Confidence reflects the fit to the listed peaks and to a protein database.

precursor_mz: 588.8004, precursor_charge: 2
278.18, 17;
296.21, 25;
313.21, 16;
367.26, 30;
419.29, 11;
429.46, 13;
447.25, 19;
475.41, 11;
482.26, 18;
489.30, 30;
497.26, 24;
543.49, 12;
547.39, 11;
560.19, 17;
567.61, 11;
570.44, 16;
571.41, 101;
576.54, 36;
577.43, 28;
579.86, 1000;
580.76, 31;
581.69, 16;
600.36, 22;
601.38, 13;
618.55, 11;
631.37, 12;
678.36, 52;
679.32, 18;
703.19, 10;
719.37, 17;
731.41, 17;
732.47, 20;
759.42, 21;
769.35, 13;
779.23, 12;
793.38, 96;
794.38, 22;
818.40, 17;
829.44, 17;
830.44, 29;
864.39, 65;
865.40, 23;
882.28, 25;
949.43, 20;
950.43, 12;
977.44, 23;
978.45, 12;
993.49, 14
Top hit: QALADTDAIMK
Probability correct: 0.99
Modified residues: none
Formula: C49H85N13O18S
Precursor mass error: +0.5 ppm
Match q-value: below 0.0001
Neutral mass: 1175.586 Da
Matched peaks:
- 678.36: y6
- 793.38: y7
- 864.39: y8
- 977.44: y9
- 489.30: y9 2+
- 600.36: b6
- 296.21: b3-NH3
- 367.26: b4-NH3
- 882.28: b9-NH3
- 579.86: precursor-H2O 2+
- 679.32: y6 isotope
- 794.38: y7 isotope
- 865.40: y8 isotope
- 978.45: y9 isotope

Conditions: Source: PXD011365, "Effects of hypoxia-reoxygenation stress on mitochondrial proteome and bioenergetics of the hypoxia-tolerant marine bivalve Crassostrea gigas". Source species: Magallana gigas. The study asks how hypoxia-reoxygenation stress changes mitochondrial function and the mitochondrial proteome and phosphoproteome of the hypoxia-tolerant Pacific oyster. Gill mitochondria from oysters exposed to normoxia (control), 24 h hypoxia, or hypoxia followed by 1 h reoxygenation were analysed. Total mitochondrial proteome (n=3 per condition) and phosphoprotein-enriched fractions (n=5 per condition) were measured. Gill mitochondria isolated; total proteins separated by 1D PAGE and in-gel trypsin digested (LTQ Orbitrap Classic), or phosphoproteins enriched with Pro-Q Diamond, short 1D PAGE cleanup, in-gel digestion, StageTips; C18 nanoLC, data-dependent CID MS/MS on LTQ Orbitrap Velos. Conditions of this sample: material: gill mitochondria; extract: phosphoprotein-enriched mitochondrial proteins. enzyme=trypsin. Dissociation method: CID. Fragment m/z values are accurate only to about 0.5.